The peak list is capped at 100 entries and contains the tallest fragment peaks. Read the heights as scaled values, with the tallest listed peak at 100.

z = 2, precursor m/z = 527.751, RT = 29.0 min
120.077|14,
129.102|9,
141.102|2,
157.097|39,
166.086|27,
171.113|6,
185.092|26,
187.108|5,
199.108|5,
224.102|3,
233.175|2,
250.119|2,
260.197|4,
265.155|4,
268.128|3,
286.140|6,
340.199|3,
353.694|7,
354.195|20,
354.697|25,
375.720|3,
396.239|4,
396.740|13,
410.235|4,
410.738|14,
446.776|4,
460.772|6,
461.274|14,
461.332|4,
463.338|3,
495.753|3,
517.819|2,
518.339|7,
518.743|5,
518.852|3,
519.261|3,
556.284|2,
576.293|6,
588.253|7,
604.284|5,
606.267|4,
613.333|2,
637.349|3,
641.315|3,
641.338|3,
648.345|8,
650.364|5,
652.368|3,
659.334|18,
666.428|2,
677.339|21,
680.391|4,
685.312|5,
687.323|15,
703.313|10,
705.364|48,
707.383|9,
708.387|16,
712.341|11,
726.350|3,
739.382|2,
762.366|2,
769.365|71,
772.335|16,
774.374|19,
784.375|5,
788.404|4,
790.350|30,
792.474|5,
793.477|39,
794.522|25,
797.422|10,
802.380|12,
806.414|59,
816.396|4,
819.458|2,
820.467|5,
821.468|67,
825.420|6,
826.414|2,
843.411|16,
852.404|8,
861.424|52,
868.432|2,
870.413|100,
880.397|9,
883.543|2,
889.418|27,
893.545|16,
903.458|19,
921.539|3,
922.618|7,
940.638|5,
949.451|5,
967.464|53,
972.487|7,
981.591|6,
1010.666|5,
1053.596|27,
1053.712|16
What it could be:
  SPTGGRM(ox)SVF: 99%
Elemental formula: C44H71N13O15S | Bonds covered: 8 of 9 | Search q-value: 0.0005 | Observed mass: 1053.487 Da
Interpreted peaks:
* 166.09 = y1 +F
* 265.16 = y2 +V
* 712.34 = y6
* 769.37 = y7 +G
* 870.41 = y8 +T
* 967.46 = y9 +P
* 185.09 = b2 +SP
* 286.14 = b3 +T
* 556.28 = b6 +GGR
* 703.31 = b7 +M(ox)
* 790.35 = b8 +S
* 889.42 = b9 +V
* 648.35 = y6-64
* 705.36 = y7-64
* 806.41 = y8-64
* 852.40 = y8-18
* 949.45 = y9-18
* 268.13 = b3-18
* 685.31 = b7-18
* 726.35 = b8-64
* 772.34 = b8-18
* 825.42 = b9-64
* 157.10 = a2
* 861.42 = a9
* 495.75 = precursor-64^2+
* 518.74 = precursor-18^2+

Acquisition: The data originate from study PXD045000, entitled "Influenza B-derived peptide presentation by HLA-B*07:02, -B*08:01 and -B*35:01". Species: Homo sapiens. Recorded for this sample: strain: C1R.B*07:02; material: B-lymphoblastoid cells; genotype: transfected with HLA-B*07:02; treatment: uninfected; extract: HLA class I peptides immunopurified with W6/32 antibody; fraction: pool 7. No digest: the peptides were measured without adding a protease. Analysis was carried out on Q Exactive.